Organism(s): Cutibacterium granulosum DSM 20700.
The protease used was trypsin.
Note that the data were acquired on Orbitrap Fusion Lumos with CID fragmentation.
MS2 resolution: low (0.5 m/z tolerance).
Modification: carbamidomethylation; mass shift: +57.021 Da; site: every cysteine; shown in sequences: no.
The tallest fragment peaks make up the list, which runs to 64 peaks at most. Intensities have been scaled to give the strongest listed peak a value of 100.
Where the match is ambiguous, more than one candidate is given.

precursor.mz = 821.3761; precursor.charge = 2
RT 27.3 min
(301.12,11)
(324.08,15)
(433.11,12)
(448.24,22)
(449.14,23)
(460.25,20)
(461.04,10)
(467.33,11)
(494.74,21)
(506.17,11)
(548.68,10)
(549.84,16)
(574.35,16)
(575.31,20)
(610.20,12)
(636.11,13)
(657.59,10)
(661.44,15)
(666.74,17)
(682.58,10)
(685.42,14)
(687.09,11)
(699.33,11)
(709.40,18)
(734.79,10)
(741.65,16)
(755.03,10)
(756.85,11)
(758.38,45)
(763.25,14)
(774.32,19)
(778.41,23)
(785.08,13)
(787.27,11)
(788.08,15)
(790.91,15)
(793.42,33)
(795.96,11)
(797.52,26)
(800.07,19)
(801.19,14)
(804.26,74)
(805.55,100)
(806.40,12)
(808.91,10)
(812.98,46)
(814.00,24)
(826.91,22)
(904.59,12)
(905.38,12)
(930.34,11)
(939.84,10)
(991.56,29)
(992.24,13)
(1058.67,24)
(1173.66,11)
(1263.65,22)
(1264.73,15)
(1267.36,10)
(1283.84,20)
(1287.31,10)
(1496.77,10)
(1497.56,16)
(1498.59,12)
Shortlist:
#1 M(ox)TMSGQGQTMNVNVK 0.45
#2 MTM(ox)SGQGQTMNVNVK 0.10
#3 none of these 0.45
Observed mass: 1640.738 Da
Explained peaks, taking the likeliest candidate:
(301.12,11) "n/a"
(324.08,15) "n/a"
(433.11,12) "n/a"
(448.24,22) "n/a"
(449.14,23) "b4-H2O"
(460.25,20) "n/a"
(461.04,10) "n/a"
(467.33,11) "b4 or y8 2+"
(494.74,21) "n/a"
(506.17,11) "b5-H2O"
(548.68,10) "n/a"
(549.84,16) "n/a"
(574.35,16) "n/a"
(575.31,20) "n/a"
(610.20,12) "n/a"
(636.11,13) "n/a"
(657.59,10) "n/a"
(661.44,15) "n/a"
(666.74,17) "n/a"
(682.58,10) "n/a"
(685.42,14) "n/a"
(687.09,11) "n/a"
(699.33,11) "n/a"
(709.40,18) "b7"
(734.79,10) "n/a"
(741.65,16) "n/a"
(755.03,10) "n/a"
(756.85,11) "n/a"
(758.38,45) "n/a"
(763.25,14) "n/a"
(774.32,19) "n/a"
(778.41,23) "n/a"
(785.08,13) "n/a"
(787.27,11) "n/a"
(788.08,15) "n/a"
(790.91,15) "n/a"
(793.42,33) "n/a"
(795.96,11) "n/a"
(797.52,26) "n/a"
(800.07,19) "n/a"
(801.19,14) "n/a"
(804.26,74) "n/a"
(805.55,100) "y7"
(806.40,12) "y7 iso1"
(808.91,10) "n/a"
(812.98,46) "n/a"
(814.00,24) "n/a"
(826.91,22) "n/a"
(904.59,12) "n/a"
(905.38,12) "n/a"
(930.34,11) "n/a"
(939.84,10) "n/a"
(991.56,29) "n/a"
(992.24,13) "n/a"
(1058.67,24) "n/a"
(1173.66,11) "n/a"
(1263.65,22) "n/a"
(1264.73,15) "n/a"
(1267.36,10) "n/a"
(1283.84,20) "n/a"
(1287.31,10) "n/a"
(1496.77,10) "n/a"
(1497.56,16) "n/a"
(1498.59,12) "n/a"